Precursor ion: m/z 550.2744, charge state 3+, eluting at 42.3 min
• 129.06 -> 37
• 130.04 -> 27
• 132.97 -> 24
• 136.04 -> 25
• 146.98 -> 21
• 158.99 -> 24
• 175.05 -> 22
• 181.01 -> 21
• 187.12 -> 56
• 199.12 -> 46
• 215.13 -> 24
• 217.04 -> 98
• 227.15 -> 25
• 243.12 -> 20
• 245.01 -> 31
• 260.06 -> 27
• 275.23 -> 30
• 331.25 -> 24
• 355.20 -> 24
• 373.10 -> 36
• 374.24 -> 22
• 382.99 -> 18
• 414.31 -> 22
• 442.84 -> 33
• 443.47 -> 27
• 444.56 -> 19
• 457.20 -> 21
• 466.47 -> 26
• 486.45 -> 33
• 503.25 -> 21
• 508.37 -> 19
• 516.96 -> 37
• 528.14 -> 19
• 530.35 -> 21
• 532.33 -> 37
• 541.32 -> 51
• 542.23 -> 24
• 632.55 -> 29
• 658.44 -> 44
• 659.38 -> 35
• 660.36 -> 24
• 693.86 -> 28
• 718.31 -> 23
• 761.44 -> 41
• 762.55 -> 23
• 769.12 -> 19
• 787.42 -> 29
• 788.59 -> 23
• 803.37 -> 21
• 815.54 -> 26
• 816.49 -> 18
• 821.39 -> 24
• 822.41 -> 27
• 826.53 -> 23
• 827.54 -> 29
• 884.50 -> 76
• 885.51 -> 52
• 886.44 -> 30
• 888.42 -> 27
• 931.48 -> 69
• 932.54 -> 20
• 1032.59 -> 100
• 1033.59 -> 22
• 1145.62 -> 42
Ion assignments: 129.06 (y1-H2O), 146.98 (y1), 217.04 (a2), 227.15 (b2-H2O), 245.01 (b2), 275.23 (y2), 355.20 (b3-H2O), 373.10 (b3), 374.24 (y3), 457.20 (y8-H2O++), 466.47 (y8++), 503.25 (y4), 516.96 (y9++), 693.86 (y12-H2O++), 718.31 (b6), 761.44 (y6), 762.55 (y6 M+1), 888.42 (b8), 931.48 (y8), 932.54 (y8 M+1), 1032.59 (y9), 1033.59 (y9 M+1), 1145.62 (y10)
Likeliest peptide: DEQMITGLEEEVKK
Confidence: confident, 99%
Modified residues: none
Error: -0.7 ppm
Explained intensity: 41%
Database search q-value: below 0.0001
Order not shown by the fragments: D1-E2, G7-L8

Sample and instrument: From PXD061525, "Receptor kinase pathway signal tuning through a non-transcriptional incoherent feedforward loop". Sample organism: Arabidopsis thaliana. Sample details: treatment: CLE45 peptide; material: roots; dose: 20 nM; time: 3 h treatment; extract: anti-GFP immunoprecipitate, gel lane 15-250 kDa. The enzyme used for digestion was trypsin. The experiment used Orbitrap Fusion as its mass spectrometer. Fragment m/z values are accurate only to about 0.5.